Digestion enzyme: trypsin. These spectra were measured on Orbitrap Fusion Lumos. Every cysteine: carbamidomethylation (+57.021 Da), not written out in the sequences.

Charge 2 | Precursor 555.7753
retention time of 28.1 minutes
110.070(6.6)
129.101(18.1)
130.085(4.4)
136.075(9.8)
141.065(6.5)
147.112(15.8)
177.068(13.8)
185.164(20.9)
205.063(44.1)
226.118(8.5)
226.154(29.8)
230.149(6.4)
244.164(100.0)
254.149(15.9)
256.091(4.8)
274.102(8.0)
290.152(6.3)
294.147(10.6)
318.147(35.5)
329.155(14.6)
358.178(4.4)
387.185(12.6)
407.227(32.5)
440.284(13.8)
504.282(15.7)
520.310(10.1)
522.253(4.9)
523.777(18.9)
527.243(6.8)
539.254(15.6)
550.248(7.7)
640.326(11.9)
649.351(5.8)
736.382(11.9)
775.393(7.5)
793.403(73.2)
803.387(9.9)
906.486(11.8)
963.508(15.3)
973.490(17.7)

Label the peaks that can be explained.
147.11 y1+ +K, 244.16 y2+ +P, 407.23 y3+ +Y, 520.31 y4+ +I, 649.35 y5+ +E, 736.38 y6+ +S, 793.40 y7+ +G, 906.49 y8+ +L, 963.51 y9+ +G, 205.06 b2+ +M[+15.9949]G, 318.15 b3+ +L, 129.10 y1-H2O+, 130.09 y1-NH3+, 226.15 y2-H2O+, 775.39 y7-H2O+, 141.07 b2-CH4SO+, 254.15 b3-CH4SO+, 527.24 b6-CH4SO+, 640.33 b7-CH4SO+, 803.39 b8-CH4SO+, 177.07 a2+, 290.15 a3+, 523.78 precursor-CH4SO++, 256.09 internal GSE-H2O, 274.10 internal GSE, 387.19 internal LGSE, 136.08 immonium Y

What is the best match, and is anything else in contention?
M[+15.9949]GLGSEIYPK (confidence 99%)